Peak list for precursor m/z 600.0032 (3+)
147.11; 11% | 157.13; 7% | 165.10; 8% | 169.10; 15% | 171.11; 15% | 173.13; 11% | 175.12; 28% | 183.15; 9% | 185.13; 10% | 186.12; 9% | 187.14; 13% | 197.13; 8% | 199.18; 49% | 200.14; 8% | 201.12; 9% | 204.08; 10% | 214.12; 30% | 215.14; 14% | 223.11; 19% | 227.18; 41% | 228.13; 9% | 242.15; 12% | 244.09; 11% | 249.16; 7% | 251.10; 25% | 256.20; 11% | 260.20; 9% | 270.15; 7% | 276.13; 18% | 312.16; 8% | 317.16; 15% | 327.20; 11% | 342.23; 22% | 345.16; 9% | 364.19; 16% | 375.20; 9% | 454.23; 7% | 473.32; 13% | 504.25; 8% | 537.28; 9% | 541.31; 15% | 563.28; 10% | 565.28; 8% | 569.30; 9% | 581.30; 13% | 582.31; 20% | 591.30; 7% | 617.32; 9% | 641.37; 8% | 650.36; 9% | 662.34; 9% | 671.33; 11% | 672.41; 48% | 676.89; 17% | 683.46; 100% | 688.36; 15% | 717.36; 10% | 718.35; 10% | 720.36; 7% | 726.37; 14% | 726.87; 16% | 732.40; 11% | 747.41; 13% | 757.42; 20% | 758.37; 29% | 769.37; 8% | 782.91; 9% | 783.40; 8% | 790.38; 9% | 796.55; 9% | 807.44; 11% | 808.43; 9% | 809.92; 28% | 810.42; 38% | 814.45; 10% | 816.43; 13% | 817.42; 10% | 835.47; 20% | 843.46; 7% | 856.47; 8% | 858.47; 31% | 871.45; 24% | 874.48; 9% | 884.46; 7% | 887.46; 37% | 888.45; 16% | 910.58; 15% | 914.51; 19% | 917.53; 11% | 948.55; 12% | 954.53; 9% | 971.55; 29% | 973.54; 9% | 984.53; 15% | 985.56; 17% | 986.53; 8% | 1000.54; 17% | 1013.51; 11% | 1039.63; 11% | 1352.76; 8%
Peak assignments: 175.12: y1 +R, 473.32: y3 +LK[Carbamidomethyl], 683.46: y5 +PI, 342.23: y5^2, 796.55: y6 +L, 910.58: y7 +N, 1039.63: y8 +E, 641.37: y10^2 +NQ, 1352.76: y11 +A, 676.89: y11^2, 814.45: y13^2 +FQ, 171.11: b2 +AV, 732.40: y12-17^2
First choice: AVFQANQENLPILK[Carbamidomethyl]R - medium
Measured neutral mass: 1796.988 Da

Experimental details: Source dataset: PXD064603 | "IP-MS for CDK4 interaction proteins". Sample source (organism): Homo sapiens. Conditions of this sample: strain: HEK-293T; material: cells; genotype: Flag empty vector; treatment: anti-Flag immunoprecipitation; time: 48 h after transfection; extract: Flag M2-agarose pull-down, SDS-PAGE. For digestion, trypsin was used. Instrument and fragmentation method: Orbitrap Fusion Lumos, HCD.